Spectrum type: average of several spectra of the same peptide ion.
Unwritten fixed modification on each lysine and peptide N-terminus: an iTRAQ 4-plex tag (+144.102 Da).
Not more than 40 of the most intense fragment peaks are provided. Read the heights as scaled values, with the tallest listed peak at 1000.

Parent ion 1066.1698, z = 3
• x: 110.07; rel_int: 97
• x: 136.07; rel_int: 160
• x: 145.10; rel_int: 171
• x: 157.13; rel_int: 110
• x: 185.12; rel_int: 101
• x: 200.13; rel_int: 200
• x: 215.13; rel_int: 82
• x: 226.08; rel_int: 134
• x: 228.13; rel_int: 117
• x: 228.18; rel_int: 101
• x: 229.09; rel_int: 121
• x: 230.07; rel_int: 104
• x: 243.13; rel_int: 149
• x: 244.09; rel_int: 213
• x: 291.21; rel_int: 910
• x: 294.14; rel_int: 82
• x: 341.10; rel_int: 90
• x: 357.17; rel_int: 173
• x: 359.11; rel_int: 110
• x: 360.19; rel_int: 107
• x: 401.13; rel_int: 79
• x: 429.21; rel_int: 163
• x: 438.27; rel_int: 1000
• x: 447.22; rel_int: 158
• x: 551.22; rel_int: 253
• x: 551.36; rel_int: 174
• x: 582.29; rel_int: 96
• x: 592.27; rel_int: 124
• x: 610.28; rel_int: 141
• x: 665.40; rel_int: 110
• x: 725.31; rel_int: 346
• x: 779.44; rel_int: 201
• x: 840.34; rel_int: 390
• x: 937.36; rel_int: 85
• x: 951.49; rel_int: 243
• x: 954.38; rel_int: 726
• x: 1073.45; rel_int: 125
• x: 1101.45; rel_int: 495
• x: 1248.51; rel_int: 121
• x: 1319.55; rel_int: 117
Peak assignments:
* 136.07 = imm(Y)
* 145.10 = intact tag
* 157.13 = int AL-28
* 185.12 = int AL
* 200.13 = int NI-28
* 215.13 = int LE-28
* 226.08 = int EN-18
* 228.13 = int NI
* 229.09 = int NN
* 230.07 = int DN
* 243.13 = int LE
* 244.09 = int EN
* 291.21 = y1
* 357.17 = int LEN
* 359.11 = int QDD
* 360.19 = b2
* 401.13 = int GDNN
* 429.21 = b3-18
* 438.27 = y2
* 447.22 = b3
* 551.36 = y3
* 582.29 = a4
* 592.27 = b4-18
* 610.28 = b4
* 665.40 = y4
* 725.31 = b5
* 779.44 = y5
* 840.34 = b6
* 937.36 = b7-17
* 951.49 = y7
* 954.38 = b7
* 1073.45 = a8
* 1101.45 = b8
* 1248.51 = b9
* 1319.55 = b10
Potential peptides:
- TNSYDDNFFALENIQDDVGDNNIFK	very high, 99%
Molecular formula: C135[13C]6H206N34[15N]2O49; Theoretical neutral mass: 3195.4876 Da; Matched intensity: 93%; Order not shown by the fragments: T1-N2, L11-V18, G19-D20

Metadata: Sample origin: Plasmodium falciparum. The data were collected using HCD fragmentation.